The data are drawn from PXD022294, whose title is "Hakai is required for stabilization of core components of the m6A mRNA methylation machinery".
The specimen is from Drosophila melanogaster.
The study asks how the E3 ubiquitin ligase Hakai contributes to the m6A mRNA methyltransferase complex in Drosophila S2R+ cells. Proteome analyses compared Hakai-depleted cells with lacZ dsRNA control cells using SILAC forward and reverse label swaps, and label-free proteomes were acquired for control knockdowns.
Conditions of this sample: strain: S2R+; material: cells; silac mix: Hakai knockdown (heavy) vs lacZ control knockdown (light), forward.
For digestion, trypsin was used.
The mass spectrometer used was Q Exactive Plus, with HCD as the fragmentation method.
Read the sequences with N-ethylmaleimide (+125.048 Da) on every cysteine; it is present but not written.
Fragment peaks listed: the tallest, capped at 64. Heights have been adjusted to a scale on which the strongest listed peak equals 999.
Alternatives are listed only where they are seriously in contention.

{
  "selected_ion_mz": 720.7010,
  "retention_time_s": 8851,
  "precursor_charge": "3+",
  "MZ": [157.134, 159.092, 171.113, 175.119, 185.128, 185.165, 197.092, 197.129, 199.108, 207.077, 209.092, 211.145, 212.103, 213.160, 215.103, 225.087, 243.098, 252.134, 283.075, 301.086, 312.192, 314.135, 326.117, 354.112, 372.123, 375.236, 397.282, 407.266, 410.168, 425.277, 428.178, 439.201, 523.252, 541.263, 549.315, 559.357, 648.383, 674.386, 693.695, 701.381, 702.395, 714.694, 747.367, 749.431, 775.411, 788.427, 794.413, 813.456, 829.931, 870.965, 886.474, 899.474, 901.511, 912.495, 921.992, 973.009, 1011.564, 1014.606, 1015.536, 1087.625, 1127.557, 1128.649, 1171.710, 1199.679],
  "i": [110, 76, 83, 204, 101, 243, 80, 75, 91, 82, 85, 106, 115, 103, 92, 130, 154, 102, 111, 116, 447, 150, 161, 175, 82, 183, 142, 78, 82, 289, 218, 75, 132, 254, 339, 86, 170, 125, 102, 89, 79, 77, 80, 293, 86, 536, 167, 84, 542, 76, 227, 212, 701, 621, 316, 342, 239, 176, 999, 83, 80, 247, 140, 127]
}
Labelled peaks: 175.119 = y1+ +R, 549.315 = y5+, 648.383 = y6+ +V, 749.431 = y7+ +T, 912.495 = y8+ +Y, 1011.564 = y9+ +V, 701.381 = y12++ +FDK, 794.413 = y14++ +AD, 829.931 = y15++ +A, 886.474 = y16++ +I, 921.992 = y17++ +A, 301.086 = b2-NH3+, 372.123 = b3-NH3+, 714.694 = parent-H2O+++
Proposed sequence: [Acetyl]-QM[Oxidation]AIAADFDKVYTVGAVFR
Probability correct: 70%
Could also be: other, 30%
Observed mass: 2159.081 Da